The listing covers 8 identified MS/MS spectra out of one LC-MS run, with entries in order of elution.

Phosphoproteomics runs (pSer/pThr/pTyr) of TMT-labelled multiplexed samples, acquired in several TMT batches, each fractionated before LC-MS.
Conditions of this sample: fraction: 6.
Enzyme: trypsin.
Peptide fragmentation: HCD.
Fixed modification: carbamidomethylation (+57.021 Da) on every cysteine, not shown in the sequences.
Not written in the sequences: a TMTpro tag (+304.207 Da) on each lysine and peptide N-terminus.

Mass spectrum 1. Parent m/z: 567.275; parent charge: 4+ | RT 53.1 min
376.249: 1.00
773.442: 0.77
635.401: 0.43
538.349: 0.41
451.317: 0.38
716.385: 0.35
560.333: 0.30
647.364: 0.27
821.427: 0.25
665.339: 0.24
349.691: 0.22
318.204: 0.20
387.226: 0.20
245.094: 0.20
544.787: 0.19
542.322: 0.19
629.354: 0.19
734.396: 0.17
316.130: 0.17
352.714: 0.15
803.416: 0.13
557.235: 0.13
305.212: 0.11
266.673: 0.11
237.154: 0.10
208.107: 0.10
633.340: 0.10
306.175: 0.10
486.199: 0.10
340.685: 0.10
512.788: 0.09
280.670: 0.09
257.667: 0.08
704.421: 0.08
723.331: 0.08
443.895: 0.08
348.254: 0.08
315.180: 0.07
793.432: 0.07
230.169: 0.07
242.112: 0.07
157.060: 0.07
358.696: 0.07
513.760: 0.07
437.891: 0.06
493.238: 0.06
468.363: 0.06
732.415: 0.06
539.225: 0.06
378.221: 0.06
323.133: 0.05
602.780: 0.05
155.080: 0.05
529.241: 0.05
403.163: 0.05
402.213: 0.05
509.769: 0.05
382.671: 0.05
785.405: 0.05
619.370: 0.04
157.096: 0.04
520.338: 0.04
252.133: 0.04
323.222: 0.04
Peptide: APSSSSPGSPM[Oxidation]ASS[Phospho]PSK
ID confidence: 95%
What each peak is:
451.317  y1
538.349  y2
635.401  y3
318.204  y3(2+)
602.780  y8(2+)
723.331  y11(2+)
376.249  b1
560.333  b3
647.364  b4
734.396  b5
821.427  b6
520.338  y2-H2O
704.421  y4-H3PO4
352.714  y4-H3PO4(2+)
542.322  b3-H2O
629.354  b4-H2O
716.385  b5-H2O
803.416  b6-H2O
348.254  a1
619.370  a4
793.432  a6
155.080  PG internal
242.112  SPG internal
245.094  PM[Oxidation] internal
316.130  PM[Oxidation]A internal
403.163  SPM[Oxidation]A internal
486.199  PGSPM[Oxidation] internal
557.235  PGSPM[Oxidation]A internal
305.212  intact tag

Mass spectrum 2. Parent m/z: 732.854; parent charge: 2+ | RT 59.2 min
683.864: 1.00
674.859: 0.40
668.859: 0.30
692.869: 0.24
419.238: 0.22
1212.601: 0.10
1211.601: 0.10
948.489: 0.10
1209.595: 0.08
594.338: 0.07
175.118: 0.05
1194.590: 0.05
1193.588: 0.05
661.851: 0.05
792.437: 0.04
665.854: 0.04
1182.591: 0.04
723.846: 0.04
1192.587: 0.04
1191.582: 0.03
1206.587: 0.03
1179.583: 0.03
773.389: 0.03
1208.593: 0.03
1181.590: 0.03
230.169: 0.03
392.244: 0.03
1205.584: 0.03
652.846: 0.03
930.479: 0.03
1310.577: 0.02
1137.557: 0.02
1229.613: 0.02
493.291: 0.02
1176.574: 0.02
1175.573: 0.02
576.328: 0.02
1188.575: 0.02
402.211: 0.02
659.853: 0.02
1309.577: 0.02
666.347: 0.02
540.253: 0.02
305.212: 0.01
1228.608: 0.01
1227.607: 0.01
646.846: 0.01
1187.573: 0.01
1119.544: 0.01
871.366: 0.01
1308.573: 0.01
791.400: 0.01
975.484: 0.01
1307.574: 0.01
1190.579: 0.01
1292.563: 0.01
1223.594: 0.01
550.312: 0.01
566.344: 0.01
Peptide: STTPTSS[Phospho]PFR
ID confidence: 90%
Lower-ranked matches: STTPTS[Phospho]SPFR (10%)
What each peak is, assuming the first:
175.118  y1
419.238  y3
871.366  y7
392.244  b1
493.291  b2
594.338  b3
792.437  b5
402.211  y3-NH3
773.389  y7-H3PO4
975.484  y9-H3PO4
576.328  b3-H2O
948.489  b7-H3PO4
566.344  a3
683.864  precursor-H3PO4(2+)
723.846  precursor-H2O(2+)
305.212  intact tag

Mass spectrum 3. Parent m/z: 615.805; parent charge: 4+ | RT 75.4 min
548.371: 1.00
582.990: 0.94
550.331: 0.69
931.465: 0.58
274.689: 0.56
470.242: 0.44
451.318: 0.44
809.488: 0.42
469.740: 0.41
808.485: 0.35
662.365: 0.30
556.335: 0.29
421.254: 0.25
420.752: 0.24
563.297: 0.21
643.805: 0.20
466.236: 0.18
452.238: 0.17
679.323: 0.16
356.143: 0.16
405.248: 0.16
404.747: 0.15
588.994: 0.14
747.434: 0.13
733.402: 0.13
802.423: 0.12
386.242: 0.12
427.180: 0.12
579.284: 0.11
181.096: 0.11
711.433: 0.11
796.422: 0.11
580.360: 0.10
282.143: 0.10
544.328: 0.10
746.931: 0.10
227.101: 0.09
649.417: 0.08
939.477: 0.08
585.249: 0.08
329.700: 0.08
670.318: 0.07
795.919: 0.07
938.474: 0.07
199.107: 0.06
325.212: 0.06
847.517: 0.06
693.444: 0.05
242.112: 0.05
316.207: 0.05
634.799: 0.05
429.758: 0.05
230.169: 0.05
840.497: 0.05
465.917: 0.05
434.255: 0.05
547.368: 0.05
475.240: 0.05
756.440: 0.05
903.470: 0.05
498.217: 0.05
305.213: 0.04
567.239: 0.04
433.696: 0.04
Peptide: EEVAS[Phospho]EPEEAASPTTPK
ID confidence: 99%
What each peak is:
451.318  y1
548.371  y2
274.689  y2(2+)
649.417  y3
325.212  y3(2+)
847.517  y5
434.255  b1
563.297  b2
662.365  b3
733.402  b4
316.207  y3-H2O(2+)
802.423  b5-H3PO4
931.465  b6-H3PO4
356.143  EPE internal
427.180  PEEA internal
498.217  PEEAA internal
585.249  PEEAAS internal
305.213  intact tag

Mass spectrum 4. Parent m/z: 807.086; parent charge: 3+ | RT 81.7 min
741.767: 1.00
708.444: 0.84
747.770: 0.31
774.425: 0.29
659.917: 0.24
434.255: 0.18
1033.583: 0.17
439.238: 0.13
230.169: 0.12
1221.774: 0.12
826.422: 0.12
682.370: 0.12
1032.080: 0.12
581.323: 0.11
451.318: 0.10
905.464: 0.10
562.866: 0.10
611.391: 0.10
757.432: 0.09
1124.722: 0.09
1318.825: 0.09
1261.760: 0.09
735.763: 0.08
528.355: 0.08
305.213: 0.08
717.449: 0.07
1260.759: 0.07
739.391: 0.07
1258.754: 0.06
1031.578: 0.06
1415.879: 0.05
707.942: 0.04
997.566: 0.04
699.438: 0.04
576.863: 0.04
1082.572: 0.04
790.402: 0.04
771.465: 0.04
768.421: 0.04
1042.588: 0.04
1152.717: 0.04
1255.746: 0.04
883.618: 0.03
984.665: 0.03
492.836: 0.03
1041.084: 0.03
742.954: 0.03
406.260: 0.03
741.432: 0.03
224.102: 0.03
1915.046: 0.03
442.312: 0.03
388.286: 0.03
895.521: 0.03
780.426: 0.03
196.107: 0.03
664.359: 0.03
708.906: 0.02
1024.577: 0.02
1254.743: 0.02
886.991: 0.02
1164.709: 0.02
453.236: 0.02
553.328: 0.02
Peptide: EFTGS[Phospho]PPPS[Phospho]ATKK
ID confidence: 99%
What each peak is:
451.318  y1
883.618  y2
442.312  y2(2+)
984.665  y3
492.836  y3(2+)
528.355  y4(2+)
708.906  y7(2+)
757.432  y8(2+)
434.255  b1
581.323  b2
682.370  b3
739.391  b4
1124.722  y5-H3PO4
562.866  y5-H3PO4(2+)
1221.774  y6-H3PO4
611.391  y6-H3PO4(2+)
1318.825  y7-H3PO4
659.917  y7-H3PO4(2+)
1415.879  y8-H3PO4
708.444  y8-H3PO4(2+)
664.359  b3-H2O
905.464  b6-H3PO4
406.260  a1
553.328  a2
774.425  precursor-H3PO4(3+)
305.213  intact tag

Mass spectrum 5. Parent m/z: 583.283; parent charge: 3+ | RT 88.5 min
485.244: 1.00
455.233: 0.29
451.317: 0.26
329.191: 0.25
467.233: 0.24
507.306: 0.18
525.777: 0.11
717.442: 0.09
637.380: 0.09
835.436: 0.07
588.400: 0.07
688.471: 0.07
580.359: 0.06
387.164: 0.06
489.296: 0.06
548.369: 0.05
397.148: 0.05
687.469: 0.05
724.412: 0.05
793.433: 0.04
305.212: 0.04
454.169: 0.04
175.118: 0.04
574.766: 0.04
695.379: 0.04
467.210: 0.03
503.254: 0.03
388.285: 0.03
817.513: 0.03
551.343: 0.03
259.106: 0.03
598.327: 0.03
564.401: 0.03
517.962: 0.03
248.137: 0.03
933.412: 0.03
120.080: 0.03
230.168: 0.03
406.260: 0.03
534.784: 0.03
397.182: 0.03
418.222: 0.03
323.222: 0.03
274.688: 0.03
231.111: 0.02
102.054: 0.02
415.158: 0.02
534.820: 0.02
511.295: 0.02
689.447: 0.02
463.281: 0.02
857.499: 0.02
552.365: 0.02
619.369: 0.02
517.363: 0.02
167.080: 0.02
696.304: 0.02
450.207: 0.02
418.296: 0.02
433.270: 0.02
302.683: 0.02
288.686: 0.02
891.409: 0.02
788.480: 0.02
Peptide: TTPLAS[Phospho]PSLS[Phospho]PGR
ID confidence: 95%
What each peak is:
175.118  y1
329.191  y3
696.304  y6
397.182  y7(2+)
406.260  b1
507.306  b2
717.442  b4
788.480  b5
511.295  y5-H3PO4
598.327  y6-H3PO4
695.379  y7-H3PO4
933.412  y9-H3PO4
467.210  y9-H3PO4(2+)
489.296  b2-H2O
857.499  b6-H3PO4
689.447  a4
305.212  intact tag

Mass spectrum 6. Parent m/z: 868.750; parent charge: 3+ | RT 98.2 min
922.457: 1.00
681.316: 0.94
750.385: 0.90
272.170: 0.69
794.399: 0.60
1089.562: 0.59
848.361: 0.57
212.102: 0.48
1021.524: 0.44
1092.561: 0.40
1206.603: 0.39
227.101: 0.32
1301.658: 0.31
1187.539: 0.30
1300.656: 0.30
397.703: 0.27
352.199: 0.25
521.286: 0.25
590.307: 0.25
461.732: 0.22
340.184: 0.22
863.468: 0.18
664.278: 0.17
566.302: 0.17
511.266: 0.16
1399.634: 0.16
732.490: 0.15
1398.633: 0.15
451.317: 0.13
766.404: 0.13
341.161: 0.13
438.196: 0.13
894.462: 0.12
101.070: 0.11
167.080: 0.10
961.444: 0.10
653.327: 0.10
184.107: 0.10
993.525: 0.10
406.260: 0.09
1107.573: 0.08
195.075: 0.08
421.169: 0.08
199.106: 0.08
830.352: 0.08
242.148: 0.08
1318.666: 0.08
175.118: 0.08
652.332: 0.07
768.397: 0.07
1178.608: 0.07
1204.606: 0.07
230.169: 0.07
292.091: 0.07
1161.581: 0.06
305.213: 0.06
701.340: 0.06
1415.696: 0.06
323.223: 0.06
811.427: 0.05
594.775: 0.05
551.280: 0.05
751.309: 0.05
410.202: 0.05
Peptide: TDCLQVANPNPELPSPQS[Phospho]PR
ID confidence: 98%
What each peak is:
175.118  y1
272.170  y2
664.278  y5
751.309  y6
848.361  y7
961.444  y8
1187.539  y10
1398.633  y12
406.260  b1
521.286  b2
681.316  b3
794.399  b4
922.457  b5
1021.524  b6
1092.561  b7
1206.603  b8
566.302  y5-H3PO4
750.385  y7-H3PO4
830.352  y7-H2O
863.468  y8-H3PO4
1089.562  y10-H3PO4
1300.656  y12-H3PO4
653.327  a3
766.404  a4
894.462  a5
993.525  a6
1178.608  a8
184.107  NP-CO internal
199.106  PE-CO internal
212.102  NP internal
227.101  PE internal
242.148  LQ internal
340.184  PEL internal
410.202  PSPQ internal
438.196  PNPE internal
551.280  PNPEL internal
101.070  immonium Q
305.213  intact tag
1301.658  y12-H3PO4 iso1
1399.634  y12 iso1

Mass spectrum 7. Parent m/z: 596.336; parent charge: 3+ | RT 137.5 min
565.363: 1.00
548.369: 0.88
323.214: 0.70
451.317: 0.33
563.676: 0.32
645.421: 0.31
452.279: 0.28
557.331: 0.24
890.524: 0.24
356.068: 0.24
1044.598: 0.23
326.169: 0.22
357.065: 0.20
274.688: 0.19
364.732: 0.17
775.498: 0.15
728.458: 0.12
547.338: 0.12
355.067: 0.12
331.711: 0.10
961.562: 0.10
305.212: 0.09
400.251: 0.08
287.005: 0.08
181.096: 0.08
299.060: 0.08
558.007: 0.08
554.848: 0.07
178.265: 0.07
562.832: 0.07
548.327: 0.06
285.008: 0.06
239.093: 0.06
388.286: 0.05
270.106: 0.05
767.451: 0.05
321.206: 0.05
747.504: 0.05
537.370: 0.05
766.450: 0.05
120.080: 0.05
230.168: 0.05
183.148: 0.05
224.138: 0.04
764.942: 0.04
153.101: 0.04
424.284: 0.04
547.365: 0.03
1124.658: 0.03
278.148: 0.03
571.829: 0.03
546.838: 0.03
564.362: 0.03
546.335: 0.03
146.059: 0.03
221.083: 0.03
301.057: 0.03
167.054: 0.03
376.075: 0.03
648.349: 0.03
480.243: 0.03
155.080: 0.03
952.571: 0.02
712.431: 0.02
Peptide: FLPLDAT[Phospho]PPK
ID confidence: 99%
What each peak is:
451.317  y1
548.369  y2
274.688  y2(2+)
645.421  y3
323.214  y3(2+)
452.279  b1
565.363  b2
775.498  b4
890.524  b5
961.562  b6
728.458  y4-H3PO4
364.732  y4-H3PO4(2+)
400.251  y5-H3PO4(2+)
1124.658  y8-H3PO4
562.832  y8-H3PO4(2+)
1044.598  b7-H3PO4
424.284  a1
537.370  a2
747.504  a4
563.676  precursor-H3PO4(3+)
326.169  PLD internal
120.080  immonium F
305.212  intact tag

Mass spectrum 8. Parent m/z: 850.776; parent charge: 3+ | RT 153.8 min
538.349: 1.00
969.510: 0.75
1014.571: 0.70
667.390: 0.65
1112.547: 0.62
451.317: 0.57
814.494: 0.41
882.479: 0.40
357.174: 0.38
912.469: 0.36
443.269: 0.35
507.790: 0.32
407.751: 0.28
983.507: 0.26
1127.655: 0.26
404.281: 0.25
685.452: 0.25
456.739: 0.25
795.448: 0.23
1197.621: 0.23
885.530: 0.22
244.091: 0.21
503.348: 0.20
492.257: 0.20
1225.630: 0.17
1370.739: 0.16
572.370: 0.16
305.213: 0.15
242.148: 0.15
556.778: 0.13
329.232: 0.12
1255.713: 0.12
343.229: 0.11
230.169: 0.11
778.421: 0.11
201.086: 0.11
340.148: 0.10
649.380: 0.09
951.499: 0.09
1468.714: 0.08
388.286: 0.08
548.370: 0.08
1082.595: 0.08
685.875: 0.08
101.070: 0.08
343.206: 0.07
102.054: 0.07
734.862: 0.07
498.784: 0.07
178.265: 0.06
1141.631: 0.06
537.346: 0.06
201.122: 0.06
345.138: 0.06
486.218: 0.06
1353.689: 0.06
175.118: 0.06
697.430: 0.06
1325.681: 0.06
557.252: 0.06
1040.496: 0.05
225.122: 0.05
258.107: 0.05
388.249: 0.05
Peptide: VVS[Phospho]LEAELQDISSQESK
ID confidence: 99%
What each peak is:
451.317  y1
538.349  y2
667.390  y3
795.448  y4
882.479  y5
969.510  y6
1082.595  y7
1197.621  y8
1325.681  y9
404.281  b1
503.348  b2
912.469  b5
983.507  b6
1112.547  b7
1225.630  b8
1353.689  b9
1468.714  b10
649.380  y3-H2O
778.421  y4-NH3
951.499  y6-H2O
572.370  b3-H3PO4
685.452  b4-H3PO4
814.494  b5-H3PO4
885.530  b6-H3PO4
1014.571  b7-H3PO4
1127.655  b8-H3PO4
1255.713  b9-H3PO4
1370.739  b10-H3PO4
201.086  EA internal
201.122  IS internal
242.148  LQ internal
244.091  QD internal
258.107  QE internal
345.138  SQE internal
357.174  LQD internal
486.218  ELQD internal
101.070  immonium Q
102.054  immonium E
305.213  intact tag